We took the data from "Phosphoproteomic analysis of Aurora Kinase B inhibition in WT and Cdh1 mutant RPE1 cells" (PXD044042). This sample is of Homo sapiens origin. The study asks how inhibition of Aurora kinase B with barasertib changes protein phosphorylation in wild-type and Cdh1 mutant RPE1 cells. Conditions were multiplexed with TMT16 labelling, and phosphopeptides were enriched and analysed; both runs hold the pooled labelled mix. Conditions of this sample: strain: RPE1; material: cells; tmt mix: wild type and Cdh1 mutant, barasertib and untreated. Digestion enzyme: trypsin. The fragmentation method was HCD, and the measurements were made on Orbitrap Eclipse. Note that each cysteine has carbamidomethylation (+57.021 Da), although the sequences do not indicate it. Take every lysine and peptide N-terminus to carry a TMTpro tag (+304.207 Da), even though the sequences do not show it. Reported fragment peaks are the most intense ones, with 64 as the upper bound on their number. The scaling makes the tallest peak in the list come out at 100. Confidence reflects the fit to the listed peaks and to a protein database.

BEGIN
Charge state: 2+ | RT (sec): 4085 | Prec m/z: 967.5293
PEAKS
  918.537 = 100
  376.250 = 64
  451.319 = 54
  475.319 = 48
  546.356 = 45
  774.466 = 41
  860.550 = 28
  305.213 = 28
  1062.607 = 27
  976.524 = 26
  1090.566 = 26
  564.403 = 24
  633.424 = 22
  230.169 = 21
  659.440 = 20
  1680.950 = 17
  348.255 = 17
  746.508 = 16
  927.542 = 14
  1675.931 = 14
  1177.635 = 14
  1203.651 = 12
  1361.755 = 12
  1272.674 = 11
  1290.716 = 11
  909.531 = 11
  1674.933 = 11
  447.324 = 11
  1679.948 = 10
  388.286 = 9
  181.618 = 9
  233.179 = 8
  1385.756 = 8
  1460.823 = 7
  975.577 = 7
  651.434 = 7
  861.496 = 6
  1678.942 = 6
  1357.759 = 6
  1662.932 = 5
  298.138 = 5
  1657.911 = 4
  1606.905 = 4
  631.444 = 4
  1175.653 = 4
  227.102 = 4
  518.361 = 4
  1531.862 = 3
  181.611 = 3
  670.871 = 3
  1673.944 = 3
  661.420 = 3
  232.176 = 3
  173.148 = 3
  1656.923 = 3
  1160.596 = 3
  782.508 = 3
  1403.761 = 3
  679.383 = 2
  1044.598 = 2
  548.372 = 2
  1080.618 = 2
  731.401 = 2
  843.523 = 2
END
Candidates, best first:
* AVALDSDNIS(ph)LK (confidence 0.99)
PTMs: phosphorylation on S10
Precursor mass error: +1.1 ppm
Intensity explained: 77%
Cleavages seen: 11 of 11
Source protein: Neuron navigator 1 (NAV1, Q8NEY1)
Location: 745-756
Taxon: Homo sapiens
Annotation:
| m/z | ion |
|---|---|
| 451.319 | y1 +K |
| 564.403 | y2 +L |
| 731.401 | y3 +S(ph) |
| 1160.596 | y7 |
| 376.250 | b1 +A |
| 475.319 | b2 +V |
| 546.356 | b3 +A |
| 659.440 | b4 +L |
| 774.466 | b5 +D |
| 861.496 | b6 +S |
| 976.524 | b7 +D |
| 1090.566 | b8 +N |
| 1203.651 | b9 +I |
| 633.424 | y3-H3PO4 |
| 746.508 | y4-H3PO4 |
| 860.550 | y5-H3PO4 |
| 975.577 | y6-H3PO4 |
| 1062.607 | y7-H3PO4 |
| 1177.635 | y8-H3PO4 |
| 1290.716 | y9-H3PO4 |
| 1361.755 | y10-H3PO4 |
| 1460.823 | y11-H3PO4 |
| 1272.674 | b10-H3PO4 |
| 1385.756 | b11-H3PO4 |
| 348.255 | a1 |
| 447.324 | a2 |
| 518.361 | a3 |
| 631.444 | a4 |
| 1175.653 | a9 |
| 918.537 | precursor-H3PO4 2+ |
| 305.213 | whole tag |